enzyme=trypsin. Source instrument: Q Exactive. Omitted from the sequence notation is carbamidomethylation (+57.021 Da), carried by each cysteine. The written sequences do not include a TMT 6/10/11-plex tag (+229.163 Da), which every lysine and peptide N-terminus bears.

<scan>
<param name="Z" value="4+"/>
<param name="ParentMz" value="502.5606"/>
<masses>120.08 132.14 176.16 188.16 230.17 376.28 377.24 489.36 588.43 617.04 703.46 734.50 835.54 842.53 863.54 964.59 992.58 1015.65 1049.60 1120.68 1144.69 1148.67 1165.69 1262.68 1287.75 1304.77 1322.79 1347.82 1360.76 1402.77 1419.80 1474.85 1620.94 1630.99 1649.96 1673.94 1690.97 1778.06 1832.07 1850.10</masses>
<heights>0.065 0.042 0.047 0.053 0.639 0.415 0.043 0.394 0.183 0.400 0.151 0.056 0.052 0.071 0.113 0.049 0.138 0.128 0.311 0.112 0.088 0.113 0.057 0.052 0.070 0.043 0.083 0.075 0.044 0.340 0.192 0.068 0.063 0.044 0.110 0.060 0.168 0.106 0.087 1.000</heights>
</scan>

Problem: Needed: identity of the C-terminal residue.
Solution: The residue is lysine (K).

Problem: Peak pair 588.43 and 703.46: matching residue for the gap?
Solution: Taking the difference yields 115.03, in agreement with aspartate (D), residue mass 115.03.

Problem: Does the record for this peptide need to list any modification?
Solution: No.

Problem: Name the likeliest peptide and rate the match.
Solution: {"FKEEGVRDVLK": "firm, 99%"}

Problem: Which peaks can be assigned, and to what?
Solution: y1 376.28, y2 489.36, y3 588.43, y4 703.46, y7 1015.65, y8 1144.69, y10 1630.99, b1 377.24, b2 734.50, b3 863.54, b4 992.58, b5 1049.60, b6 1148.67, b7 1304.77, b8 1419.80, y5-NH3 842.53, b7-NH3 1287.75, b8-NH3 1402.77, a3 835.54, a4 964.59, a6 1120.68, immonium F 120.08, intact tag 230.17